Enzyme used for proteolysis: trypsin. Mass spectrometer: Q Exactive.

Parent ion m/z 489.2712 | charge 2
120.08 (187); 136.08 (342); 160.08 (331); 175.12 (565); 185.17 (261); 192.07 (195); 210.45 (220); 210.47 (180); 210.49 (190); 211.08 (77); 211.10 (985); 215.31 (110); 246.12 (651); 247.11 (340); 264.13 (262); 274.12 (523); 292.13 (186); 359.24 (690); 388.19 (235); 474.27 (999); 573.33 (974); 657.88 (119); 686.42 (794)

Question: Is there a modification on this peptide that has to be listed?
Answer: None.

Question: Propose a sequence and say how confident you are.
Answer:
1. QYLVDALR (prob. 0.90)

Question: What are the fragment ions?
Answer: imm Y = 136.08 | y1+ = 175.12 | a2+ = 264.13 | b2-H2O+ = 274.12 | b2+ = 292.13 | y3+ = 359.24 | b3-NH3+ = 388.19 | y4+ = 474.27 | y5+ = 573.33 | y6+ = 686.42

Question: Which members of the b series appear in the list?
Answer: b2.

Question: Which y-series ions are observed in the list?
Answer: y1, y3, y4, y5 and y6.

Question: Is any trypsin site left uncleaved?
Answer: No site was missed.

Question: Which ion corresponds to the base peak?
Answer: That peak, m/z 474.27, is y4+: the last 4 residues (DALR), charge 1+.